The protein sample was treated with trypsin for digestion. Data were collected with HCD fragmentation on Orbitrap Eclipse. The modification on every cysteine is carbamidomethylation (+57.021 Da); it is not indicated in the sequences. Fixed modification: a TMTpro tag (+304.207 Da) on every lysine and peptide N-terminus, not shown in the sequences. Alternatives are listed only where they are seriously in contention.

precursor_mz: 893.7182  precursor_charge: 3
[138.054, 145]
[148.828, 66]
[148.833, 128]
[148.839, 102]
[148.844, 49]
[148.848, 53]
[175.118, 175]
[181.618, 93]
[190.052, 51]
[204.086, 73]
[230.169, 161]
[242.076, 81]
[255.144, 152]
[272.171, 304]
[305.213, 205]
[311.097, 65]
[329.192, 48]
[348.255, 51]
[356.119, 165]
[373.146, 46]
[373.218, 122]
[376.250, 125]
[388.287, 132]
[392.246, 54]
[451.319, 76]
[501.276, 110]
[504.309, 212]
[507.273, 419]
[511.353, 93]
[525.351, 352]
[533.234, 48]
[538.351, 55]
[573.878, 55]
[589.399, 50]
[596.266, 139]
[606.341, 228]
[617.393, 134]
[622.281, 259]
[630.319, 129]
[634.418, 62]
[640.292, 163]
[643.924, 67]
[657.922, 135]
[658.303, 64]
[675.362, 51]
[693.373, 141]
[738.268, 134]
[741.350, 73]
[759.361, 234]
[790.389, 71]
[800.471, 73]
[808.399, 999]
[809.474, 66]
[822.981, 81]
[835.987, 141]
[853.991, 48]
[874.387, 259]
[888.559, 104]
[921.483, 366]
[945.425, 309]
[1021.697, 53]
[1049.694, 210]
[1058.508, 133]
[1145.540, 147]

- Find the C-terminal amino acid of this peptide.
  R, arginine.

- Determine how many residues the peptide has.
  21 residues long.

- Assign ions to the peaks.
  [(175.118, "y1"), (272.171, "y2"), (373.218, "y3"), (501.276, "y4"), (630.319, "y5"), (759.361, "y6"), (874.387, "y7"), (945.425, "y8"), (1058.508, "y9"), (1145.540, "y10"), (392.246, "b1"), (507.273, "b2"), (606.341, "b3"), (693.373, "b4"), (808.399, "b5"), (921.483, "b6"), (255.144, "y2-NH3"), (741.350, "y6-H2O"), (675.362, "b4-H2O"), (790.389, "b5-H2O"), (305.213, "tag ion")]

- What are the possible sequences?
  - SDVSDIGS[+79.9663]DNCSLADEEQTPR: high

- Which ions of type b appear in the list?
  b1, b2, b3, b4, b5 and b6.